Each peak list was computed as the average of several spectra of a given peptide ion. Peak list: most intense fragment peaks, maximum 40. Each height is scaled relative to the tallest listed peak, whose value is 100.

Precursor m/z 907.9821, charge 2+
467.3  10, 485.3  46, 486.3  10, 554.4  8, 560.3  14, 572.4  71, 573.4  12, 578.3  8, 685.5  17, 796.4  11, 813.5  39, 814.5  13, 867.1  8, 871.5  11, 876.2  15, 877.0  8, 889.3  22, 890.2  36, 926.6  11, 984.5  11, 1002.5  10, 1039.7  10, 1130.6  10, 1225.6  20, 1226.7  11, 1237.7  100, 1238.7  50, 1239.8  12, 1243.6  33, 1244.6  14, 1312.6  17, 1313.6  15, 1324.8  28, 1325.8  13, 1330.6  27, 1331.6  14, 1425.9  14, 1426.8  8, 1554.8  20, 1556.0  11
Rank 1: IM[+15.9949]ETSPTLLQISPGPSK (0.99)
Elemental formula: C79H135N19O27S
Bond coverage: 10 of 16
Order not fixed by the main ion series: I1-M2, P6-T7, P13-K17
Ion assignments: 467.3: y5-H2O | 485.3: y5 | 486.3: y5 M+1 | 554.4: y6-H2O | 560.3: b5-H2O | 572.4: y6 | 573.4: y6 M+1 | 578.3: b5 | 685.5: y7 | 796.4: y8-NH3 | 813.5: y8 | 814.5: y8 M+1 | 871.5: b8-H2O | 889.3: b8 | 926.6: y9 | 984.5: b9-H2O | 1002.5: b9 | 1039.7: y10 | 1130.6: b10 | 1225.6: b11-H2O | 1237.7: y12 | 1238.7: y12 M+1 | 1243.6: b11 | 1244.6: b11 M+1 | 1312.6: b12-H2O | 1313.6: b12-H2O M+1 | 1324.8: y13 | 1325.8: y13 M+1 | 1330.6: b12 | 1331.6: b12 M+1 | 1425.9: y14 | 1426.8: y14 M+1 | 1554.8: y15 | 1556.0: y15 M+1

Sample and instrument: Taxonomy: Rattus norvegicus. MS2 fragmentation method: CID. MS2 resolution: low (0.5 m/z tolerance).